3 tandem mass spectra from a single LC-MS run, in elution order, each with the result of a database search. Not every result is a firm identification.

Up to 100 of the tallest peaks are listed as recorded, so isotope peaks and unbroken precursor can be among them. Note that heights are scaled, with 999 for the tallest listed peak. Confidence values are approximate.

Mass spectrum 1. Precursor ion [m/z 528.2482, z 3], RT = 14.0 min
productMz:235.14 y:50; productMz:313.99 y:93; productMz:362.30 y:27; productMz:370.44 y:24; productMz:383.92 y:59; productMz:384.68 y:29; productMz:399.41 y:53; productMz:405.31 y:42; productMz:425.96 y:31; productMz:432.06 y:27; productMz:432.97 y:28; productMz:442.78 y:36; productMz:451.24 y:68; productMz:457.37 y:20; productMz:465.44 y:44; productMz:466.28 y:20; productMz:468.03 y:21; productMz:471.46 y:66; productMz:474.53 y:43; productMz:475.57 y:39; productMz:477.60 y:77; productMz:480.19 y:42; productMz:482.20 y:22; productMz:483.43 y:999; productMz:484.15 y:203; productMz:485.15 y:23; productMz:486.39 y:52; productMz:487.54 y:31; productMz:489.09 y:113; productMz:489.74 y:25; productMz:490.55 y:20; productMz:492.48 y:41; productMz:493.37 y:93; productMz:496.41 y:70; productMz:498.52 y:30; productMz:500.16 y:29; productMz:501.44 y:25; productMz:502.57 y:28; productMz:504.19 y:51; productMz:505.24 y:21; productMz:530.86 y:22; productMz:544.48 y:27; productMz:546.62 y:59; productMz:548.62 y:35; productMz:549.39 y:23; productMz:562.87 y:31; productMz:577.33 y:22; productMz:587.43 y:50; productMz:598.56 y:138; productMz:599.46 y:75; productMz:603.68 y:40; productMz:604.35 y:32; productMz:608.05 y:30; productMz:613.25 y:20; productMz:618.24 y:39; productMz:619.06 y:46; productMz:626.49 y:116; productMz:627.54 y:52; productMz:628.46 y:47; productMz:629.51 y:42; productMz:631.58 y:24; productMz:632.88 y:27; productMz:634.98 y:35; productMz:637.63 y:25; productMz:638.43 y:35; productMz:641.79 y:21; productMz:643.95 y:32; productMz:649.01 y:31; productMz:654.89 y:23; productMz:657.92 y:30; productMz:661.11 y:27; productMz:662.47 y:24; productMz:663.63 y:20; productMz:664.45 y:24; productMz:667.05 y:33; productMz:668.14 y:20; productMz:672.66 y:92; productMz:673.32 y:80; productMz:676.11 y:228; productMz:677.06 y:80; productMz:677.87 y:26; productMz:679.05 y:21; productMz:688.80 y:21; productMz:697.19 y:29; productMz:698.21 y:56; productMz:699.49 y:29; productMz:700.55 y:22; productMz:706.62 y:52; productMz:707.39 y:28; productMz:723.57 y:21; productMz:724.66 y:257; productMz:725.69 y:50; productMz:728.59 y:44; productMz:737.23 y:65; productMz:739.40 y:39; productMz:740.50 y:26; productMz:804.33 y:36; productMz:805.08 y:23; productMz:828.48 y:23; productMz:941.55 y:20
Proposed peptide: unknown

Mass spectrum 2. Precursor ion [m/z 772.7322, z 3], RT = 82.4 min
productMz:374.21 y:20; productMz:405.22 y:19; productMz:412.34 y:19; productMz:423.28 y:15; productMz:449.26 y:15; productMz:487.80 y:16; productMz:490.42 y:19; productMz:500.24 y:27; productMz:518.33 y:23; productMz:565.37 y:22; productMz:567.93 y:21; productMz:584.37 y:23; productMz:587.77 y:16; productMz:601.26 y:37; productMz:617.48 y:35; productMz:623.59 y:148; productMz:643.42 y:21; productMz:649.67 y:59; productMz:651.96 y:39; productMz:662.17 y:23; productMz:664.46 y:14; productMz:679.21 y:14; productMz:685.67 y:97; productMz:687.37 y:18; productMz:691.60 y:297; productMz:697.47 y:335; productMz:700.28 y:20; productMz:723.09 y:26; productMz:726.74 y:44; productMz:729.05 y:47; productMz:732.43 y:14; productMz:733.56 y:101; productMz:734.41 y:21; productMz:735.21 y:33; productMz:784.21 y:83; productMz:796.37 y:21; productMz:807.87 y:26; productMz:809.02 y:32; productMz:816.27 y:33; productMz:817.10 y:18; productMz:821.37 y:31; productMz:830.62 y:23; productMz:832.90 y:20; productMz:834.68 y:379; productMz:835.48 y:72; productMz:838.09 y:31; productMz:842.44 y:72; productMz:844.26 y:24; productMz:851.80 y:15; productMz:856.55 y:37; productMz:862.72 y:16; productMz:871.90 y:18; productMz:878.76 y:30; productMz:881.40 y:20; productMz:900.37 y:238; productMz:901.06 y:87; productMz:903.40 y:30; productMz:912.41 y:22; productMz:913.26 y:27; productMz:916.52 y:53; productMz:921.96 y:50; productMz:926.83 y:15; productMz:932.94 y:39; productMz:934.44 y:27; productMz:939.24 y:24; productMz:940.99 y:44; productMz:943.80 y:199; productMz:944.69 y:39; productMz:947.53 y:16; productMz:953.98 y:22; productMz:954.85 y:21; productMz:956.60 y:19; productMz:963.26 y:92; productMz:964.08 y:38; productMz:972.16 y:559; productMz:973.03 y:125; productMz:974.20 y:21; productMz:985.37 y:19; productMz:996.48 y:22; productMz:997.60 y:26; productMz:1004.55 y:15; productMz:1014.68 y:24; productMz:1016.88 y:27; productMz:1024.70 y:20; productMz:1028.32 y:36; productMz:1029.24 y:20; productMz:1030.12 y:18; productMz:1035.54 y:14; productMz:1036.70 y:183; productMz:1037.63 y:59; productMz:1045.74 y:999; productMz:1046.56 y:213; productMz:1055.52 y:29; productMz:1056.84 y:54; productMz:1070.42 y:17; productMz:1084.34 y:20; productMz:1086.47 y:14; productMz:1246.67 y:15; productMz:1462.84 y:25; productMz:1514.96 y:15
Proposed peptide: LLFGSMTTPANWNSPLRPGEK (prob. 0.90)
Calculated monoisotopic mass: 2315.1732 Da
Bond coverage: 8 of 20
Species: Homo sapiens
Fragment assignments:
374.21	b3
500.24	b5-H2O
518.33	b5
691.60	y19-H2O^3+
697.47	y19^3+
733.56	y13^2+
784.21	y14^2+
796.37	y7
834.68	y15^2+
900.37	y16^2+
943.80	y17^2+ or b17^2+
963.26	y18-H2O^2+
972.16	y18^2+
997.60	y9
1036.70	y19-H2O^2+
1045.74	y19^2+

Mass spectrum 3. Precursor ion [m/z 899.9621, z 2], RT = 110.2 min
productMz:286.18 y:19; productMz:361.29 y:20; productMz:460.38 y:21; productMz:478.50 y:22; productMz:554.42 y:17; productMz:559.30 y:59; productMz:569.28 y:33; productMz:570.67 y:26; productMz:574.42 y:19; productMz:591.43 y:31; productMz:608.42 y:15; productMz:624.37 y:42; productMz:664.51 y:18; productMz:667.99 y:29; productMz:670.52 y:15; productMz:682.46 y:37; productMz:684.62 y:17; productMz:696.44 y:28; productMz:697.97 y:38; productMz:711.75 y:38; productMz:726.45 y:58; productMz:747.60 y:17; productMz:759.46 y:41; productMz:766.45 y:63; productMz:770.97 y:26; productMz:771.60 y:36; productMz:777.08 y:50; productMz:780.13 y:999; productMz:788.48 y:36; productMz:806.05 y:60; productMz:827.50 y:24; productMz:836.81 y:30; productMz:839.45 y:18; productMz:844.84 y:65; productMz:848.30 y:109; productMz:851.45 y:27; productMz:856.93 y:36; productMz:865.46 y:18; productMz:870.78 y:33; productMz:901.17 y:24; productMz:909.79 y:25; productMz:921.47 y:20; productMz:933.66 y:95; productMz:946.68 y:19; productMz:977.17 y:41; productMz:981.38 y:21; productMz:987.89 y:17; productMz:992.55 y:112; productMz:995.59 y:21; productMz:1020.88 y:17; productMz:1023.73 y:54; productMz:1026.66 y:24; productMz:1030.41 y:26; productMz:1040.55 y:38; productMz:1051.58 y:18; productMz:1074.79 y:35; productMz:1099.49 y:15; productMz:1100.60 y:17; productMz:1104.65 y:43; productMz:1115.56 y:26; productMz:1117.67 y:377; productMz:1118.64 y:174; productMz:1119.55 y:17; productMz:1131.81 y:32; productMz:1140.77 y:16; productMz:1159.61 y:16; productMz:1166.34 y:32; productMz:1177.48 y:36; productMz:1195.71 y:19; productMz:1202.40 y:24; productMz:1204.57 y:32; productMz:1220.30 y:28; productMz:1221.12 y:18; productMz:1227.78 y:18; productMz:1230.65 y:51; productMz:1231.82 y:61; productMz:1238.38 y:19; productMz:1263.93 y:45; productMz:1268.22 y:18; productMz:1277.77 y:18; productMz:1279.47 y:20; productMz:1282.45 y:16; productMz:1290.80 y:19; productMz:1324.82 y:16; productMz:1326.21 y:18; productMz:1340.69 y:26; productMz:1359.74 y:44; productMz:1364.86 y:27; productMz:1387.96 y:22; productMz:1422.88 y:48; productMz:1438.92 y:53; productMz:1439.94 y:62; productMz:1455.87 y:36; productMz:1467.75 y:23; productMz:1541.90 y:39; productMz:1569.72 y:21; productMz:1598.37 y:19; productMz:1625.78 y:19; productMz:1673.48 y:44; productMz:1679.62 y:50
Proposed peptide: none found

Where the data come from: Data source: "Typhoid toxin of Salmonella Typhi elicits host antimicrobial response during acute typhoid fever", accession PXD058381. The sample is from Homo sapiens. Experimental condition: material: blood plasma, immunodepleted of 14 abundant proteins. The digest was prepared with trypsin. Note that the data were acquired on LTQ Orbitrap Elite with CID fragmentation. Fragment masses are of low resolution, good to about 0.5 m/z.